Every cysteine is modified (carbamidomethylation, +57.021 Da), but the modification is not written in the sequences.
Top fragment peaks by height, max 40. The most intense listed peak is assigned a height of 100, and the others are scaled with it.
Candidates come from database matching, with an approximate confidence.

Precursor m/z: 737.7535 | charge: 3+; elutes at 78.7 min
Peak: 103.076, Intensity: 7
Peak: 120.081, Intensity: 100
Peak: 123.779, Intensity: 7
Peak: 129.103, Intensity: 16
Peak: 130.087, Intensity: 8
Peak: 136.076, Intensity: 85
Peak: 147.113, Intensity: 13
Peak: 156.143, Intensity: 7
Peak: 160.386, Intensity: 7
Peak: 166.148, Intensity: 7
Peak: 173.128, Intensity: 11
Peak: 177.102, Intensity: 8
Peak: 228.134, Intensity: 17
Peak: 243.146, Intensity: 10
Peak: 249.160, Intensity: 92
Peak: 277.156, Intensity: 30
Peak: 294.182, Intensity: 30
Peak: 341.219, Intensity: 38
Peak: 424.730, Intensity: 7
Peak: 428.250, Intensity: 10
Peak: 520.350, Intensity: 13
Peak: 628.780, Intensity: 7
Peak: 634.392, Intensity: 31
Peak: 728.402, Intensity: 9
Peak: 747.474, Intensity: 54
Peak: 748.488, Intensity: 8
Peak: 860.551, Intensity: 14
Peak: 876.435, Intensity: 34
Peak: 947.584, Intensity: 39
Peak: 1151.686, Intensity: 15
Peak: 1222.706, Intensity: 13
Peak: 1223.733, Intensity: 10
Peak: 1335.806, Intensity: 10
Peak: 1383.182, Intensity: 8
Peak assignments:
- immonium F, 120.081
- y1-18, 129.103
- y1-17, 130.087
- immonium Y, 136.076
- y1, 147.113
- internal LN, 228.134
- internal NK, 243.146
- a2, 249.160
- b2, 277.156
- y2, 294.182
- internal LLN, 341.219
- internal SLLN, 428.250
- y4, 520.350
- y5, 634.392
- y6, 747.474
- y7, 860.551
- b7, 876.435
- y8, 947.584
- y10, 1151.686
- y11, 1222.706
- y12, 1335.806
Call: LYEENKVIAGFSLLNLLFK 0.99
Modified residues: none
Molecular formula: C106H167N23O28
Theoretical neutral mass: 2210.2351 Da
Explained intensity: 87%
Bond coverage: 11 of 18
Source protein: Synaptic vesicle membrane protein VAT-1 homolog-like (VAT1L, Q9HCJ6)
Species: Homo sapiens
Measured neutral mass: 2210.239 Da

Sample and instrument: Taxonomy: Homo sapiens. Conditions of this sample: run type: fraction series; material: kidney cortex biopsy, pooled; fraction: gel slice 14. The digestion used trypsin. What were the spectra measured on? Q Exactive HF.